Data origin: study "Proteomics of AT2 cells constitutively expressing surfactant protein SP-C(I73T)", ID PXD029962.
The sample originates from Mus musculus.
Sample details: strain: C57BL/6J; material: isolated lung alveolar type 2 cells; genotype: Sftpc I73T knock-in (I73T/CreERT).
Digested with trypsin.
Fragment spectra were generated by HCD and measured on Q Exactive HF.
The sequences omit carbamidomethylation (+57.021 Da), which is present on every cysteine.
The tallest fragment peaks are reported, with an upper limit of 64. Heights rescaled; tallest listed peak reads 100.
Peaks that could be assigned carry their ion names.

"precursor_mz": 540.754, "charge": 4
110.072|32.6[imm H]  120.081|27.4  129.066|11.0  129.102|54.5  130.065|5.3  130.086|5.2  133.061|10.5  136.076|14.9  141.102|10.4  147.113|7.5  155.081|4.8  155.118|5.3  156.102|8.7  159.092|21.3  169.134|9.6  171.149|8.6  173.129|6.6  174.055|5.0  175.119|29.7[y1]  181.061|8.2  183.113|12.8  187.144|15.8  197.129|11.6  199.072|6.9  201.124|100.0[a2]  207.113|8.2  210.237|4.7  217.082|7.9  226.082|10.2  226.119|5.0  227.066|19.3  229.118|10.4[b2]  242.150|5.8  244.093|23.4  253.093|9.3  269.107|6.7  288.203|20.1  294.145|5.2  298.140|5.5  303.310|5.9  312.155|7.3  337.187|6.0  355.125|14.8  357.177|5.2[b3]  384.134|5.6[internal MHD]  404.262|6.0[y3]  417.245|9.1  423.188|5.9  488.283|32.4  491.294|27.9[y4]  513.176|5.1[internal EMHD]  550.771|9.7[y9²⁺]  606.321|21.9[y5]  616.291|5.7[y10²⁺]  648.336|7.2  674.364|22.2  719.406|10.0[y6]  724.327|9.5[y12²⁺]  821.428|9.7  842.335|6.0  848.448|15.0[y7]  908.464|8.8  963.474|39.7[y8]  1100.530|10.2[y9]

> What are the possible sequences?
DLQDQLSEMHDELDSTKR
Match confidence: secure
Further peaks fit a co-eluting peptide: LKDKEVSFWAELR (3+, m/z 540.96): 288.203 y2, 417.245 y3, 488.283 y4, 674.364 y5, 821.428 y6, 908.464 y7